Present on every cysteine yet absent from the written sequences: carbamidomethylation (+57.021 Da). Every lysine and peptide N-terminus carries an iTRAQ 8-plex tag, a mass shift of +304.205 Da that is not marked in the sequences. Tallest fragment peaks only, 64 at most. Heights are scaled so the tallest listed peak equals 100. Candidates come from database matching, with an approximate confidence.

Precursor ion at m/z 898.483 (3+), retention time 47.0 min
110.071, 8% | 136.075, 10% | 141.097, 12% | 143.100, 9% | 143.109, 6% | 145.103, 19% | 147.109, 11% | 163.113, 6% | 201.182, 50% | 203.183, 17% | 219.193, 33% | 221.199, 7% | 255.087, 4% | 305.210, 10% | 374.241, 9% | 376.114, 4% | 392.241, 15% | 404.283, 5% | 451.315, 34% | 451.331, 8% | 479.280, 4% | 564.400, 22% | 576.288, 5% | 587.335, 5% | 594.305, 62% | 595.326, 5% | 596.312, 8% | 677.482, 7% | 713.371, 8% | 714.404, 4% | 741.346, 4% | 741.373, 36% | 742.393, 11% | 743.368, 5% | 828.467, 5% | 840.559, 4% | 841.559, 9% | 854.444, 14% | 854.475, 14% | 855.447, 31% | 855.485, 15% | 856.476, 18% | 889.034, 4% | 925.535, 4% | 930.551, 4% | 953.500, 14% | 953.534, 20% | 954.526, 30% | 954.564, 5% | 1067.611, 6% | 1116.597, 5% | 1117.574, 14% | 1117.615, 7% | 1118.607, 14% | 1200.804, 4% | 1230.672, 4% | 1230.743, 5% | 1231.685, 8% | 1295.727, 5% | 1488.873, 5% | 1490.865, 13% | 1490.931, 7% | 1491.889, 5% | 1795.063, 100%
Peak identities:
y5 587.34
b1 404.28
b6 930.55
b7 1067.61
b9 1295.73
H immonium 110.07
Y immonium 136.08
intact tag 305.21
Best candidate: VNLIGEHIDYEGYSVLPMAIR, high, 90%
Explained intensity: 6% | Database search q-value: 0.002

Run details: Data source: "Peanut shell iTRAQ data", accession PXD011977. The origin of the sample is Arachis hypogaea. Recorded for this sample: run type: fraction series; material: shell; extract: high-pH reversed-phase peptide fraction; itraq channels: mixed treatment conditions. The sample was digested using trypsin. Instrument for these spectra: TripleTOF 5600.